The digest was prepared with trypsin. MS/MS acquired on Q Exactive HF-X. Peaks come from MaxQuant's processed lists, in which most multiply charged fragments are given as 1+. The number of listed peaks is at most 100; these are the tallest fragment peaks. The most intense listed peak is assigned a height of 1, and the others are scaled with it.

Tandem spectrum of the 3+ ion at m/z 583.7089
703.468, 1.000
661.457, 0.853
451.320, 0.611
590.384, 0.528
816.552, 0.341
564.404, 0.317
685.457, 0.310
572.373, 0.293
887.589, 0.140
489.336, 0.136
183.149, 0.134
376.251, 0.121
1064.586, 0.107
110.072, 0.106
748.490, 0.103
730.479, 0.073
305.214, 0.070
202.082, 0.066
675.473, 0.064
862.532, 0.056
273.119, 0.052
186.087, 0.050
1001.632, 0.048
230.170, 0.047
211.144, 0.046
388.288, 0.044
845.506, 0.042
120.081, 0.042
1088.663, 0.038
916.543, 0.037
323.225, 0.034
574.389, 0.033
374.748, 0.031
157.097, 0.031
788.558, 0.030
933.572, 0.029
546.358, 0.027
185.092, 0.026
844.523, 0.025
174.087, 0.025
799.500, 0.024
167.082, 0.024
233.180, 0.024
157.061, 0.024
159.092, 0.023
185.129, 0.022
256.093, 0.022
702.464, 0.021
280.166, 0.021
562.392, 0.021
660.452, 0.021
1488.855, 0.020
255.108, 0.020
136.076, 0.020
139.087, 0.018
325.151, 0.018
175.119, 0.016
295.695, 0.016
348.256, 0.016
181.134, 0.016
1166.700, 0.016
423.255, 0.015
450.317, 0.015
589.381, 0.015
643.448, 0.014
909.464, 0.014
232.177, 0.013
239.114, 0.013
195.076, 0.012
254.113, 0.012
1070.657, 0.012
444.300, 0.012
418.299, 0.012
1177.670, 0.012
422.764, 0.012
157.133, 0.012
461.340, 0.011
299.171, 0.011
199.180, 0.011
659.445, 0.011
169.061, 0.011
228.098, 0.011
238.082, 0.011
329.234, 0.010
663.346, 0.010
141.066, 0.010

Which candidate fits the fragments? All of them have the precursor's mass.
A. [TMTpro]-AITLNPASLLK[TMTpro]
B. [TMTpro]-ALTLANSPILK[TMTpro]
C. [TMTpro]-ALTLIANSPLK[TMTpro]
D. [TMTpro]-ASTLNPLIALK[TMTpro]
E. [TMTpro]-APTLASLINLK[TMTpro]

The answer is C. Ion types: b and y; matched: 6 for A, 6 for B, 15 for C, 3 for D and 4 for E.

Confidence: 99%
Annotated peaks:
mz,ion
157.097,internal SP-CO
157.133,internal IA-CO
167.082,internal SP-H2O
174.087,internal NS-CO
183.149,internal PL-CO
185.092,internal SP
185.129,internal IA
186.087,internal AN
202.082,internal NS
211.144,internal PL
255.108,internal ANS-H2O
273.119,internal ANS
299.171,internal IAN
305.214,intact tag
348.256,a1
374.748,y4²⁺
376.251,b1
422.764,y5-H2O²⁺
423.255,y5-NH3²⁺
451.320,y1
461.340,a2
489.336,b2
562.392,a3
564.404,y2
572.373,b3-H2O
590.384,b3
643.448,y3-H2O
661.457,y3
675.473,a4
685.457,b4-H2O
703.468,b4
730.479,y4-H2O
748.490,y4
788.558,a5
816.552,b5
844.523,y5-H2O
845.506,y5-NH3
862.532,y5
887.589,b6
916.543,y6-NH3
933.572,y6
1001.632,b7
1070.657,b8-H2O
1088.663,b8